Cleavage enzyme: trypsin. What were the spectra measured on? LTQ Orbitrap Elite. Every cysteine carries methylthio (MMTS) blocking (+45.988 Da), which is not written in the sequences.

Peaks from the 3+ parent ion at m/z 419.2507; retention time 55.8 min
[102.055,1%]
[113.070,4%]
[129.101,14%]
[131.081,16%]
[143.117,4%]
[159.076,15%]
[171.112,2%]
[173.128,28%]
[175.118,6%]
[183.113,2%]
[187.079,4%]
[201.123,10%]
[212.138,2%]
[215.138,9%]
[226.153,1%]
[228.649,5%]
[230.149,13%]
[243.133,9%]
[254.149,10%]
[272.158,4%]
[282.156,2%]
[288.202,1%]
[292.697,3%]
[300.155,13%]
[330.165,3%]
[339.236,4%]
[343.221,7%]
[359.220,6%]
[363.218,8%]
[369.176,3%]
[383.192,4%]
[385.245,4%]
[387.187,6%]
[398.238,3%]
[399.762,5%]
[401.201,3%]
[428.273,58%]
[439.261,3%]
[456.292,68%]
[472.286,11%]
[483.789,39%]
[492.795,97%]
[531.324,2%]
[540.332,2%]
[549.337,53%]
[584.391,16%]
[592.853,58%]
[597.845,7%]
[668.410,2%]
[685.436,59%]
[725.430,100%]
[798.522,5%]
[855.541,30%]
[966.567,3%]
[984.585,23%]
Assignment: ASIEGITKPAIR (prob. 0.99)
Molecular formula: C55H98N16O17
Fragment matches:
102.055  imm E
131.081  a2
143.117  int(GI-CO)
159.076  b2
171.112  int(GI)
173.128  int(SI-CO)
175.118  y1
183.113  int(SI-H2O)
201.123  int(SI)
212.138  int(TK-H2O)
215.138  int(IT)
226.153  int(KP)
228.649  y4^2
230.149  int(TK)
243.133  int(IE)
254.149  b3-H2O
272.158  b3
288.202  y2
292.697  y5^2
300.155  int(IEG)
330.165  int(SIE)
343.221  y6^2
383.192  b4-H2O
387.187  int(SIEG)
398.238  int(TKPA)
399.762  y7^2
401.201  b4
428.273  y8^2
439.261  y4-NH3
456.292  y4
483.789  y9-H2O^2
492.795  y9^2
540.332  y10-H2O^2
549.337  y10^2
584.391  y5
592.853  y11^2
668.410  y6-NH3
685.436  y6
798.522  y7
855.541  y8
966.567  y9-H2O
984.585  y9